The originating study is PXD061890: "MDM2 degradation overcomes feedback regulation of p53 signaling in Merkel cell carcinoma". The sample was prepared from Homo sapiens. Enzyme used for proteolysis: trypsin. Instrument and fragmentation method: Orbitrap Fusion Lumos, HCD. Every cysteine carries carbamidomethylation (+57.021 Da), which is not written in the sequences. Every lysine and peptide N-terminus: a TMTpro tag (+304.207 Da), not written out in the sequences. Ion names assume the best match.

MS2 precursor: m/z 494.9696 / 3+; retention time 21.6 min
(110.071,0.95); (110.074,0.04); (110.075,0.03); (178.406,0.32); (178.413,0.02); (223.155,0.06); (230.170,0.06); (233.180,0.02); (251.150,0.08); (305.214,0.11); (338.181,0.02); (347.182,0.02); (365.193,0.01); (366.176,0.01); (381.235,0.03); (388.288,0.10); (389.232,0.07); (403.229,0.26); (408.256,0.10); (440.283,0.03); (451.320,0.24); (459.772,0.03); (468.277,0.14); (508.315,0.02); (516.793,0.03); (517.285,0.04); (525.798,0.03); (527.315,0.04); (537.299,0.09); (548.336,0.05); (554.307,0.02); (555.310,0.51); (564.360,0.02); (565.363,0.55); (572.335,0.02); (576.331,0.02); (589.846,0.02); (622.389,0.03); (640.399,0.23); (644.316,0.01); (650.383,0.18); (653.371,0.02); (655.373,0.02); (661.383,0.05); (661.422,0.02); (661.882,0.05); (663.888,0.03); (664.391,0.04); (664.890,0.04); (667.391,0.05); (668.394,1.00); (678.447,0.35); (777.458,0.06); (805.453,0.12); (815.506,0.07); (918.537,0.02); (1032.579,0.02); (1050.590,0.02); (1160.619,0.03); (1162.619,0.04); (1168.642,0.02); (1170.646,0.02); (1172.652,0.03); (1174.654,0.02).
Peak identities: y1 +K at 451.320; y2 +N at 565.363; y3 +L at 678.447; y4 +H at 815.506; y4^2+ at 408.256; y6^2+ +SL at 508.315; b1 +Y at 468.277; b2 +S at 555.310; b3 +L at 668.394; b4 +H at 805.453; b4^2+ at 403.229; b5 +L at 918.537; b5^2+ at 459.772; b6 +N at 1032.579; b6^2+ at 516.793; y2-NH3 at 548.336; y3-NH3 at 661.422; b2-H2O at 537.299; b3-H2O at 650.383; a1 at 440.283; a2 at 527.315; a3 at 640.399; a4 at 777.458; internal-LH-CO at 223.155; internal-LH at 251.150; internal-SLH at 338.181; internal-HLN at 365.193; immonium H at 110.071; intact tag at 305.214
Putative IDs:
1. YSLHLNK (confident)
Elemental formula: C56[13C]14H113N13[15N]4O17; Monoisotopic mass: 1481.8851 Da; Error: +1.2 ppm; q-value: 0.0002; From protein: Zinc finger protein 114 (ZNF114, Q8NC26); Order not fixed by the main ion series: none